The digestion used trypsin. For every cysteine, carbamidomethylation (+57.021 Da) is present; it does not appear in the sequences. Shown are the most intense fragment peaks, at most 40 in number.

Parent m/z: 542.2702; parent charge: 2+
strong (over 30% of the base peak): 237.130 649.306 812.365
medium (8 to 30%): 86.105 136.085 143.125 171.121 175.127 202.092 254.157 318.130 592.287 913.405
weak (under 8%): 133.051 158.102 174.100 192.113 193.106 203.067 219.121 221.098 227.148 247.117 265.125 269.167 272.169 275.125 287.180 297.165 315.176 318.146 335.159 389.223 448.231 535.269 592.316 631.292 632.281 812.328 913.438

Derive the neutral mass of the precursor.
1082.526 Da, calculated as (m/z − 1.00728) × 2.

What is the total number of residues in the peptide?
Number of residues: 10.

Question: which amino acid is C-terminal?
Arginine (R).

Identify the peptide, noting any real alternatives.
GLTYGGSLCR
P(correct): 99%

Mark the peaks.
448.231 -> y3, 535.269 -> y4, 592.287 -> y5, 649.306 -> y6, 812.365 -> y7, 913.405 -> y8, 631.292 -> y6-H2O, 632.281 -> y6-NH3

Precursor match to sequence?
The calculated m/z equals 542.2662; accordingly, the error equals +7.3 ppm.

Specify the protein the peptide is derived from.
NADP-specific glutamate dehydrogenase (gdhA, P55990, Helicobacter pylori), residues 194 to 203.